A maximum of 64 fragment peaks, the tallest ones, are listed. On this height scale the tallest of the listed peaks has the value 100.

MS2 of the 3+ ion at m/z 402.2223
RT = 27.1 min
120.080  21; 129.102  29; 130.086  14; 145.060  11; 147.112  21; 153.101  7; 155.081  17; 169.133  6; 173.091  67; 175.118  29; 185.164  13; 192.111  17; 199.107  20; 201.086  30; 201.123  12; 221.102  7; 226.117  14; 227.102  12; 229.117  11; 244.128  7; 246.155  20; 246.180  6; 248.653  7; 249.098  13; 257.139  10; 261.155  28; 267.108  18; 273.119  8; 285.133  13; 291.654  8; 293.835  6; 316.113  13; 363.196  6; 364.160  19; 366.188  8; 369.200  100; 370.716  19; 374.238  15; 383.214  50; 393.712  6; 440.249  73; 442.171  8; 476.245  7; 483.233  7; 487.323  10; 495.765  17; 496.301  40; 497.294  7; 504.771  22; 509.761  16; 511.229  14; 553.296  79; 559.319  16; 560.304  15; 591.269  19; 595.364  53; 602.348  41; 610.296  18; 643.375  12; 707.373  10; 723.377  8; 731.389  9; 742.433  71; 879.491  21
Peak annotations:
- 120.080: Imm-F
- 169.133: a2
- 175.118: y1
- 192.111: y3 2+
- 199.107: int(PE-CO)
- 227.102: int(PE)
- 246.155: y2
- 248.653: y4 2+
- 249.098: int(EH-H2O)
- 257.139: int(HF-CO)
- 267.108: int(EH)
- 285.133: int(HF)
- 293.835: y7 3+
- 364.160: int(PEH)
- 366.188: y3-NH3
- 369.200: y9 3+
- 383.214: y3
- 440.249: y7 2+
- 495.765: y8-H2O 2+
- 496.301: y4
- 504.771: y8 2+
- 511.229: int(PEHF)
- 553.296: y9 2+
- 595.364: y5
- 610.296: b5
- 723.377: int(PEHFVL)
- 742.433: y6
- 879.491: y7
Hits:
#1 VPEHFVLHAR (confidence 99%)
Modifications: none
Error: -5.1 ppm
Explained intensity: 59%
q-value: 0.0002
Protein's organism: Nitrososphaera viennensis
Order not shown by the fragments: none

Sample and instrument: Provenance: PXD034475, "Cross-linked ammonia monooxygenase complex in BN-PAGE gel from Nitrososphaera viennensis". Sample: Nitrososphaera viennensis EN76. The sample: strain: EN76; material: membrane protein complex (ammonia monooxygenase band); treatment: DSSO cross-linking; medium: freshwater medium with ammonium chloride and pyruvate, continuous culture; extract: DDM membrane extract, BN-PAGE band 7. The digestion used trypsin. Data were collected with HCD fragmentation on Q Exactive HF.